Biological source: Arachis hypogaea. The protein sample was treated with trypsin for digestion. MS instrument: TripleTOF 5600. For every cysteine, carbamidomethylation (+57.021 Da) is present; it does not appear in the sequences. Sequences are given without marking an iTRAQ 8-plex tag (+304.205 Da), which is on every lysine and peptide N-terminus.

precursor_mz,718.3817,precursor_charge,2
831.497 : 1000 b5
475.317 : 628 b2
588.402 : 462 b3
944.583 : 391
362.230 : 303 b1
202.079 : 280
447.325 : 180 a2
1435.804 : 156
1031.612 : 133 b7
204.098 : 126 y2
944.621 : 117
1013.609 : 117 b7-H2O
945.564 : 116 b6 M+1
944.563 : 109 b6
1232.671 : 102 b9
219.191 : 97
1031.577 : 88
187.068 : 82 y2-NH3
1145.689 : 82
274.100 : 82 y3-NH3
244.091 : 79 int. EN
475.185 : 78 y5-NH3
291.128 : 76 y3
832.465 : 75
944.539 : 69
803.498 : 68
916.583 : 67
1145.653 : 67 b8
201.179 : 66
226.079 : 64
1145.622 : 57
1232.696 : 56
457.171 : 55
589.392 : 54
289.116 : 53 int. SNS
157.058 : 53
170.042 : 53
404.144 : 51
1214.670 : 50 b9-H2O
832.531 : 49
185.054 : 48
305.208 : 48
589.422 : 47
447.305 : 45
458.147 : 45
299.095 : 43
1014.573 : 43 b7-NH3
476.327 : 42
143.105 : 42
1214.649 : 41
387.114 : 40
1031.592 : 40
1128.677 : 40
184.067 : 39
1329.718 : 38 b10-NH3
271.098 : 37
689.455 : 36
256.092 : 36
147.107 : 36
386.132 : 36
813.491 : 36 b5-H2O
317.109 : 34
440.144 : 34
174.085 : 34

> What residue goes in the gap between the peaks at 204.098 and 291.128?
The two peaks differ by 87.030; this matches serine (S), residue mass 87.032.

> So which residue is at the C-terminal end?
Alanine (A).

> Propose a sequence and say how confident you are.
GIIENISNSNA, probability 99%

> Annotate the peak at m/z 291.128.
Ion y3 is the peak at m/z 291.128: the last 3 residues (SNA), charge 1+.

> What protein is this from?
Ubiquitin-like 1-activating enzyme E1A (Ahy_A06g027398, A0A445CNJ3), residues 313 to 323 (not unique: other genes encoding it, 2).